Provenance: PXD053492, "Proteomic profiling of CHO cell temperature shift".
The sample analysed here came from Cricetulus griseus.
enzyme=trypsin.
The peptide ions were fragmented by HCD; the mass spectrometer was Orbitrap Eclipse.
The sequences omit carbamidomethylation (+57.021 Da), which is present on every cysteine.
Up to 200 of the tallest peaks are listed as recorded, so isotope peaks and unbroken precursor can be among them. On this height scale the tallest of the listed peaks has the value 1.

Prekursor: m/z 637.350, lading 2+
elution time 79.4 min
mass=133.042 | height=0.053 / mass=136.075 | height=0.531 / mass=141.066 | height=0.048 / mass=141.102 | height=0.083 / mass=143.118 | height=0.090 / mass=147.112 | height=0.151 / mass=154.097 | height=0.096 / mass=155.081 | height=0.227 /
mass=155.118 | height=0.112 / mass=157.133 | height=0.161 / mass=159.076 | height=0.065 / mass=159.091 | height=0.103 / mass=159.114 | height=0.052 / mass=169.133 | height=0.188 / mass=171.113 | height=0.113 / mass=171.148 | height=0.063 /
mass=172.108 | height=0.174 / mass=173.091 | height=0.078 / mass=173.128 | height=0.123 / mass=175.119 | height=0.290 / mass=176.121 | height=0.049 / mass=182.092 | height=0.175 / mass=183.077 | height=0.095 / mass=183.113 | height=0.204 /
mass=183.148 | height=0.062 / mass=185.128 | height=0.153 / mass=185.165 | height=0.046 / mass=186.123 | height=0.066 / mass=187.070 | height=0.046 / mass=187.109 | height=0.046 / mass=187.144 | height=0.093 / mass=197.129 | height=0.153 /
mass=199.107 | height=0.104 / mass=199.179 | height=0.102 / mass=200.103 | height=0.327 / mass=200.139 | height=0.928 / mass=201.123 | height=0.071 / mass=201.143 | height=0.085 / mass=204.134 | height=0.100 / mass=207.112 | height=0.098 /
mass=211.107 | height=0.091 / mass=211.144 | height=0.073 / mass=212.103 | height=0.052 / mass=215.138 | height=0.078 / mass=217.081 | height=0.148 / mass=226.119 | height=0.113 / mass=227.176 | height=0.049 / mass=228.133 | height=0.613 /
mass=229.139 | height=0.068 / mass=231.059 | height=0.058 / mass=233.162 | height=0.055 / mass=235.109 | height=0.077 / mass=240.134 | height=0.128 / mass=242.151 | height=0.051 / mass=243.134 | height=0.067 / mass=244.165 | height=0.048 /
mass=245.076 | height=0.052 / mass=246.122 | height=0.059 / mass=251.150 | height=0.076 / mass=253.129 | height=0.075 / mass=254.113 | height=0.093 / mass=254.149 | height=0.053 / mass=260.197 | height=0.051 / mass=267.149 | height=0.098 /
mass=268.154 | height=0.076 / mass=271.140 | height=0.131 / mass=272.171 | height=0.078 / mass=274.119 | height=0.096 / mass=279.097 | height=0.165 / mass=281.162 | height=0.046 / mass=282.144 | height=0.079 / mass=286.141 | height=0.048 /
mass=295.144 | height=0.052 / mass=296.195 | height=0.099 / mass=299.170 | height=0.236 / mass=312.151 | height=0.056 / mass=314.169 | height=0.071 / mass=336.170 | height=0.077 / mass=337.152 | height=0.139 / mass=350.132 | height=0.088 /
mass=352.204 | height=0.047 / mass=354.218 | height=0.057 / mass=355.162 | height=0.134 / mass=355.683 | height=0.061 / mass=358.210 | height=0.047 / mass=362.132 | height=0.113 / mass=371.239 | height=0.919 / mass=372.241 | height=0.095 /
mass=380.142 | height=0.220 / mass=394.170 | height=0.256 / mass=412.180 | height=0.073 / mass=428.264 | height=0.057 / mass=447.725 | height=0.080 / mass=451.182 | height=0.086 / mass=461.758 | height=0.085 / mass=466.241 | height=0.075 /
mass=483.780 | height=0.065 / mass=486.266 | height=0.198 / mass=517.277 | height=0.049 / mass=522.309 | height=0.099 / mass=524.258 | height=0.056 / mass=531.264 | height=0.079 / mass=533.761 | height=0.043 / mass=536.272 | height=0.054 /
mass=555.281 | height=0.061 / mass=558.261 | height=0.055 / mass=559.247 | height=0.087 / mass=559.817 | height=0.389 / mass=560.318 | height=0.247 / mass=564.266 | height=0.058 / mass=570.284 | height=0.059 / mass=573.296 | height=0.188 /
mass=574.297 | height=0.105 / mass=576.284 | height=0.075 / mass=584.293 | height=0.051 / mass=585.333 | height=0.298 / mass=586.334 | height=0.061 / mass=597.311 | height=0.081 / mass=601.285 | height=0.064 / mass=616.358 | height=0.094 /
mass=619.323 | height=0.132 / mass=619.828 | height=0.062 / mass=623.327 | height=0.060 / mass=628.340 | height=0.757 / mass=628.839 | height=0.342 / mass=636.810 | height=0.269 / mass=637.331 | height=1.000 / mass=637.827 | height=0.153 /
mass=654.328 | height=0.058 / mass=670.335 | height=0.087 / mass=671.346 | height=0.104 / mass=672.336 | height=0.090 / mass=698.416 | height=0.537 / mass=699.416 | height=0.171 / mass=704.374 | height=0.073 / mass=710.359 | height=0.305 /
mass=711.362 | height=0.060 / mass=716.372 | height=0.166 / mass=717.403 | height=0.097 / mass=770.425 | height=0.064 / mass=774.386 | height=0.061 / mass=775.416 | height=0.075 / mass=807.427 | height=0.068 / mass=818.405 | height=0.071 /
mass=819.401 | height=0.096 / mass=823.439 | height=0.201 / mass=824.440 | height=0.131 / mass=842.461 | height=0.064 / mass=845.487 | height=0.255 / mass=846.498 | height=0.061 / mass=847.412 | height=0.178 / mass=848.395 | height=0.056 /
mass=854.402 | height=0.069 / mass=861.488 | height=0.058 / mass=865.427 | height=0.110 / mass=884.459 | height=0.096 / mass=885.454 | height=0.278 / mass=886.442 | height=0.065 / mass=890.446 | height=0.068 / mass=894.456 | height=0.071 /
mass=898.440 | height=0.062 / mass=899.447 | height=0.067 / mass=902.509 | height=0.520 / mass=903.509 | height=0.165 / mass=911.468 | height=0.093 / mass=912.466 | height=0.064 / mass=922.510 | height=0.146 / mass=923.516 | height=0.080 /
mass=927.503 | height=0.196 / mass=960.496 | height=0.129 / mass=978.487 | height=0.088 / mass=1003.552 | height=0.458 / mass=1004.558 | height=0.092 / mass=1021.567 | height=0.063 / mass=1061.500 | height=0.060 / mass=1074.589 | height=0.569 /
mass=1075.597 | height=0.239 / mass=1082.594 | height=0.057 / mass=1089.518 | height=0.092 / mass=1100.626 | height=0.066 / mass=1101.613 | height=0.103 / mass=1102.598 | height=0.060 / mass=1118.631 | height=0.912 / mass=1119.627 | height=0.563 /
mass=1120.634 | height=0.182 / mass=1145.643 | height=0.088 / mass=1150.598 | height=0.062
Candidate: QAATGFLVDPVR (almost certain)
Mods: none
Calculated mass: 1272.6826 Da
Matched intensity: 30%
Bonds covered: 9 of 11
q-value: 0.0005
Residues whose order the peaks leave open: Q1-A2, P10-V11
Peak identities: 175.119 is y1 +R | 371.239 is y3 +PV | 486.266 is y4 +D | 585.333 is y5 +V | 698.416 is y6 +L | 845.487 is y7 +F | 902.509 is y8 +G | 1003.552 is y9 +T | 1074.589 is y10 +A | 200.103 is b2 +QA | 271.140 is b3 +A | 182.092 is b2-H2O | 183.077 is b2-NH3 | 253.129 is b3-H2O | 254.113 is b3-NH3 | 355.162 is b4-NH3 | 412.180 is b5-NH3 | 558.261 is b6-H2O | 559.247 is b6-NH3 | 671.346 is b7-H2O | 672.336 is b7-NH3 | 770.425 is b8-H2O | 885.454 is b9-H2O | 172.108 is a2 | 628.340 is precursor-H2O^2 | 176.121 is y1+i | 372.241 is y3+i | 586.334 is y5+i | 628.839 is precursor-H2O^2+i | 699.416 is y6+i | 903.509 is y8+i | 1004.558 is y9+i | 1075.597 is y10+i